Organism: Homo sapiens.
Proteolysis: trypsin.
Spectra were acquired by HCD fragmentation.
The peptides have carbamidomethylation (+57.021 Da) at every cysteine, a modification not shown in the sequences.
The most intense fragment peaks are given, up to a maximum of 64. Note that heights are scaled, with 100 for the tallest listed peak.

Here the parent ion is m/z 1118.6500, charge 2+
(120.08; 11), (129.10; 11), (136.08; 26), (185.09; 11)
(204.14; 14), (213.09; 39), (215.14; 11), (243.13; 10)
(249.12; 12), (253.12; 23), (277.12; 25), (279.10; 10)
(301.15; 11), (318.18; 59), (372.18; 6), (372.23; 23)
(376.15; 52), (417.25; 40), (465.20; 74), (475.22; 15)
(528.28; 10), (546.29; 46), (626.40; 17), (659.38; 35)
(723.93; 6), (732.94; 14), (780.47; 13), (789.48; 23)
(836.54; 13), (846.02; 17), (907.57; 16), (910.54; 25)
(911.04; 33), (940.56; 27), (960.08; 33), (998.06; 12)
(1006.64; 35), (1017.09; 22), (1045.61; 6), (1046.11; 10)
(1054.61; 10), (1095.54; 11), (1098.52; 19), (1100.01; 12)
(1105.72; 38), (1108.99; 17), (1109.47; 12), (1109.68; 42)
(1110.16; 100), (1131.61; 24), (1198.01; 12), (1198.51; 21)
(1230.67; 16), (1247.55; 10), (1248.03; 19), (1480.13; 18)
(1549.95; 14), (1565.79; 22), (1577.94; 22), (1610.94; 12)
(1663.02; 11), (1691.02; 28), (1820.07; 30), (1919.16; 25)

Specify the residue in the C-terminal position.
Lysine, K.

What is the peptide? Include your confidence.
IKDRLPLAVVGSNTIIEVNGK 0.90

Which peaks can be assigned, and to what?
129.10: y1-H2O; 204.14: y2; 215.14: int. TI; 243.13: int. IE; 301.15: y3-NH3; 318.18: y3; 417.25: y4; 528.28: y5-H2O; 546.29: y5; 626.40: b5; 659.38: y6; 723.93: b14-H2O^2+; 732.94: b14^2+; 780.47: b15-H2O^2+; 789.48: b15^2+; 836.54: b7; 846.02: b16^2+; 907.57: b8; 910.54: b17^2+; 911.04: b17^2+ 13C; 940.56: y18^2+; 960.08: b18^2+; 998.06: y19^2+; 1006.64: b9; 1017.09: b19^2+; 1045.61: b20^2+; 1046.11: b20^2+ 13C; 1105.72: b10; 1110.16: parent-NH3^2+; 1131.61: y11; 1230.67: y12; 1549.95: a15; 1577.94: b15; 1610.94: y16; 1691.02: b16; 1820.07: b17; 1919.16: b18